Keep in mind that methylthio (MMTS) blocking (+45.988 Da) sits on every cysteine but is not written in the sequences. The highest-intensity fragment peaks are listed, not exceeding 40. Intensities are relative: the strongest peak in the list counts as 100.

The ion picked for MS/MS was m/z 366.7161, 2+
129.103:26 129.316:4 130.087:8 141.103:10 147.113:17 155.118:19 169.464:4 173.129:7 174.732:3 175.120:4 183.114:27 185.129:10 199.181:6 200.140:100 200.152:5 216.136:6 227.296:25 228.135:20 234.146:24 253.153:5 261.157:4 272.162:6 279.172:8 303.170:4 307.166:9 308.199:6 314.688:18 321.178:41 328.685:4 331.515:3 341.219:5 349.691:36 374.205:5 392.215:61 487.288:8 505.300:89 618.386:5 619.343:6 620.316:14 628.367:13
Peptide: NLLASSK (99%)
Mods: none
Molecular formula: C31H57N9O11
Theoretical neutral mass: 731.4178 Da
Error: -0.1 ppm
Intensity explained: 65%
Cleavages seen: 6 of 6
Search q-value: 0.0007
Measured neutral mass: 731.418 Da
Order taken from the database: none
What each peak is: 129.103 is y1-H2O, 130.087 is y1-NH3, 147.113 is y1, 185.129 is internal LA, 200.140 is a2, 216.136 is y2-H2O, 228.135 is b2, 234.146 is y2, 253.153 is y5++, 272.162 is internal LAS, 303.170 is y3-H2O, 321.178 is y3, 341.219 is b3, 374.205 is y4-H2O, 392.215 is y4, 487.288 is y5-H2O, 505.300 is y5, 618.386 is y6

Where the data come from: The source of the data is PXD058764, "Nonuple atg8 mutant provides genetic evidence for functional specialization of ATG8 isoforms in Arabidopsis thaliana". In terms of species, the sample is from Arabidopsis thaliana. The sample: strain: Col-0; material: seedlings, 7-day-old; extract: streptavidin pull-down of biotinylated proteins, on-bead trypsin digest. Peptides were produced with trypsin as the protease. Mass spectrometer Orbitrap Exploris 480, fragmentation HCD.